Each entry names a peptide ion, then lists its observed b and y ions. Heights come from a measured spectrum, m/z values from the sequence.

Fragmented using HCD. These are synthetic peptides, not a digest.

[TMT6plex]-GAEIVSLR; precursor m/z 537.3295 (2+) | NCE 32
-----
899.540  33 (b7+)
787.467  48 (y7+)
786.456  67 (b6+)
716.430  19 (y6+)
699.424  67 (b5+)
600.355  86 (b4+)
587.388  24 (y5+)
487.271  57 (b3+)
375.235  14 (y3+)
175.119  100 (y1+)
-----

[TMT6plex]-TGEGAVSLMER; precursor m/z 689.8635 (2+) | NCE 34
-----
1204.608  32 (b10+)
1075.566  14 (b9+)
1048.509  28 (y10+)
991.488  7 (y9+)
944.525  29 (b8+)
862.445  34 (y8+)
831.441  44 (b7+)
805.424  6 (y7+)
744.409  38 (b6+)
734.387  8 (y6+)
645.341  45 (b5+)
635.318  10 (y5+)
574.303  12 (b4+)
548.286  7 (y4+)
517.282  33 (b3+)
435.202  8 (y3+)
388.239  9 (b2+)
331.218  32 (b1+)
304.162  8 (y2+)
175.119  100 (y1+)
-----

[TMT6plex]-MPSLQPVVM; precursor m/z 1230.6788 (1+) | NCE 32
-----
1081.628  18 (b8+)
982.559  25 (b7+)
883.491  5 (b6+)
870.475  10 (y8+)
786.438  100 (b5+)
658.380  39 (b4+)
545.295  16 (b3+)
458.263  2 (b2+)
445.248  10 (y4+)
361.211  39 (b1+)
249.127  3 (y2+)
-----

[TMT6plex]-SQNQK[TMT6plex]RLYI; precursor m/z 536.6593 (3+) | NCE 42
-----
687.362  27 (b4+)
646.388  39 (y8++)
582.359  14 (y7++)
564.350  18 (y4+)
559.304  57 (b3+)
525.337  8 (y6++)
522.814  98 (b5++)
461.308  4 (y5++)
445.261  100 (b2+)
317.202  59 (b1+)
295.165  51 (y2+)
132.102  16 (y1+)
-----

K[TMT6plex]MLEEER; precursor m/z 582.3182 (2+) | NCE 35
-----
989.518  37 (b6+)
860.475  67 (b5+)
806.371  4 (y6+)
731.432  56 (b4+)
675.331  8 (y5+)
602.390  34 (b3+)
562.247  3 (y4+)
489.306  47 (b2+)
433.204  28 (y3+)
430.741  2 (b5++)
366.220  3 (b4++)
304.162  100 (y2+)
175.119  98 (y1+)
-----

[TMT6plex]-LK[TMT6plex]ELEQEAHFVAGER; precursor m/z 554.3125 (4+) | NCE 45
-----
1399.820  1 (b8+)
1328.783  3 (b7+)
1272.597  1 (y11+)
1199.740  3 (b6+)
1071.681  10 (b5+)
942.639  4 (b4+)
829.555  6 (b3+)
815.416  15 (y7+)
700.414  29 (b8++)
678.357  76 (y6+)
664.895  85 (b7++)
600.374  87 (b6++)
536.344  100 (b5++)
531.289  64 (y5+)
512.964  1 (b9+++)
471.823  43 (b4++)
432.220  45 (y4+)
415.281  64 (b3++)
408.212  5 (y7++)
361.183  11 (y3+)
350.760  10 (b2++)
343.254  10 (b1+)
304.162  3 (y2+)
175.119  58 (y1+)
-----